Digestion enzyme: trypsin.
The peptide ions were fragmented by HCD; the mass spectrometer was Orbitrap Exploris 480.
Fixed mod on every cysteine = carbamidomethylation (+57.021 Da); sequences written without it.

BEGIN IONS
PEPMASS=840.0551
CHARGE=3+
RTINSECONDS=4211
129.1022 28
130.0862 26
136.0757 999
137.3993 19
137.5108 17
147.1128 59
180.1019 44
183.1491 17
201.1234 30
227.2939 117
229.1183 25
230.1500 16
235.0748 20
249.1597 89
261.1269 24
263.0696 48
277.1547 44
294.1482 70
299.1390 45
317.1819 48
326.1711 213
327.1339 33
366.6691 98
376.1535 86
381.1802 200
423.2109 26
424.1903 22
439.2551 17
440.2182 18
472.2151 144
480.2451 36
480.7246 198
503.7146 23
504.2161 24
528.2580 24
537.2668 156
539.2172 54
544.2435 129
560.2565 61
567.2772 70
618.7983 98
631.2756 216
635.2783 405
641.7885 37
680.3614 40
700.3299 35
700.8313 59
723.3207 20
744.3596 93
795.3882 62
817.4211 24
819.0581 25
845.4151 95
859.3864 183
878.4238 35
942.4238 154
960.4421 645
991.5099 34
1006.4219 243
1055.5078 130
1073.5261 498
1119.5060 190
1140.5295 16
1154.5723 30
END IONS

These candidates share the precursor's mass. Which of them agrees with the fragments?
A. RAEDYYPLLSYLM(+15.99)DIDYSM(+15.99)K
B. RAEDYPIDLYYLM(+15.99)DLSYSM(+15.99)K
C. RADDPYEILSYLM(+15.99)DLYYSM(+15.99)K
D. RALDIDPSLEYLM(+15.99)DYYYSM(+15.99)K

Answer: B (RAEDYPIDLYYLM(+15.99)DLSYSM(+15.99)K).

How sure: 99%
Peak labels: 147.1128 -> y_1 +K, 294.1482 -> y_2 +M(+15.99), 381.1802 -> y_3 +S, 544.2435 -> y_4 +Y, 631.2756 -> y_5 +S, 744.3596 -> y_6 +L, 859.3864 -> y_7 +D, 1006.4219 -> y_8 +M(+15.99), 503.7146 -> y_8^2, 1119.5060 -> y_9 +L, 560.2565 -> y_9^2, 641.7885 -> y_10^2 +Y, 723.3207 -> y_11^2 +Y, 472.2151 -> b_4, 635.2783 -> b_5 +Y, 366.6691 -> b_6^2 +P, 845.4151 -> b_7 +I, 423.2109 -> b_7^2, 960.4421 -> b_8 +D, 480.7246 -> b_8^2, 1073.5261 -> b_9 +L, 537.2668 -> b_9^2, 618.7983 -> b_10^2 +Y, 700.3299 -> b_11^2 +Y, 129.1022 -> y_1-H2O, 130.0862 -> y_1-NH3, 230.1500 -> y_2-CH4SO, 317.1819 -> y_3-CH4SO, 480.2451 -> y_4-CH4SO, 567.2772 -> y_5-CH4SO, 680.3614 -> y_6-CH4SO, 795.3882 -> y_7-CH4SO, 942.4238 -> b_8-H2O, 1055.5078 -> b_9-H2O, 528.2580 -> b_9-H2O^2, 817.4211 -> a_7, 201.1234 -> int. LS, 229.1183 -> int. ID, 235.0748 -> int. SM(+15.99), 249.1597 -> int. LY-CO, 261.1269 -> int. LM(+15.99), 263.0696 -> int. M(+15.99)D, 277.1547 -> int. LY, 299.1390 -> int. YY-CO, 326.1711 -> int. PID, 327.1339 -> int. YY, 376.1535 -> int. DYP, 424.1903 -> int. YLM(+15.99), 439.2551 -> int. PIDL, 440.2182 -> int. LYY, 539.2172 -> int. YLM(+15.99)D, 136.0757 -> Imm-Y, 504.2161 -> y_8^2 13C, 700.8313 -> b_11^2 13C